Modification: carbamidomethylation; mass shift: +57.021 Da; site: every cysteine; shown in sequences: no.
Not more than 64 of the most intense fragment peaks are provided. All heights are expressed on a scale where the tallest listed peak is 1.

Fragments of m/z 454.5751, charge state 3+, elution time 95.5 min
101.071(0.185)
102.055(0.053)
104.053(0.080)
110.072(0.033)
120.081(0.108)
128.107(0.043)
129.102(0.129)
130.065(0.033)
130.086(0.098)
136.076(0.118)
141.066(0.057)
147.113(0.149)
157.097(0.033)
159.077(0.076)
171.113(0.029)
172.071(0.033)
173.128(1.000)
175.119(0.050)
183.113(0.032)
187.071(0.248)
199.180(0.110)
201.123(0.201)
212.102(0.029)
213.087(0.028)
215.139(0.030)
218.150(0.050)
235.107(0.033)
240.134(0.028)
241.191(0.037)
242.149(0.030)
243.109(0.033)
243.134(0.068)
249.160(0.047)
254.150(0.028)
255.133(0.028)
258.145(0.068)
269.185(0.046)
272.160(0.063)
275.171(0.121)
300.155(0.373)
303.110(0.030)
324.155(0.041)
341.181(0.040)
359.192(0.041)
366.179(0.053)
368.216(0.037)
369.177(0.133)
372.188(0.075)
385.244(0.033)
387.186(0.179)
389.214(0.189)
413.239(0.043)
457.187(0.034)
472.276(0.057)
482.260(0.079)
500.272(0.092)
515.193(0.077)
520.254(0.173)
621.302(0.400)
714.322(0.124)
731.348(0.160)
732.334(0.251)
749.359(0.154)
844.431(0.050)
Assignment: SLGELIQTMNGAK
Certainty: 99%
Elemental formula: C57H100N16O20S | Calculated mass: 1360.7021 Da | Share of listed intensity explained: 80% | Bonds covered: 11 of 12 | Protein: Triosephosphate isomerase (tpi1b, A0A8P4KHR7) | Residues: 19-31 | Precursor neutral mass: 1360.703 Da
Fragment ions: immonium Q 101.071; immonium E 102.055; immonium M 104.053; y1-H2O 129.102; y1-NH3 130.086; y1 147.113; internal GE-CO 159.077; internal LG 171.113; internal NG 172.071; a2 173.128; b2-H2O 183.113; internal GE 187.071; b2 201.123; internal EL-CO 215.139; y2 218.150; b3-H2O 240.134; internal IQ 242.149; internal NGA 243.109; internal EL 243.134; b3 258.145; y3 275.171; internal LGE 300.155; internal MNG 303.110; a4 359.192; y7-H2O++ 366.179; b4-H2O 369.177; y4-NH3 372.188; b4 387.186; y4 389.214; internal LGEL 413.239; a5 472.276; b5-H2O 482.260; b5 500.272; y5 520.254; y6 621.302; y7-H2O 731.348; y7-NH3 732.334; y7 749.359; y8-H2O 844.431

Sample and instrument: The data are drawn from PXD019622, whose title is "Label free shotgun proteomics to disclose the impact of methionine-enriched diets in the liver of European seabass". Taxonomy: Dicentrarchus labrax. Recorded for this sample: material: liver; time: 85 days of feeding. The proteins underwent trypsin digestion. The peptides were measured on Q Exactive.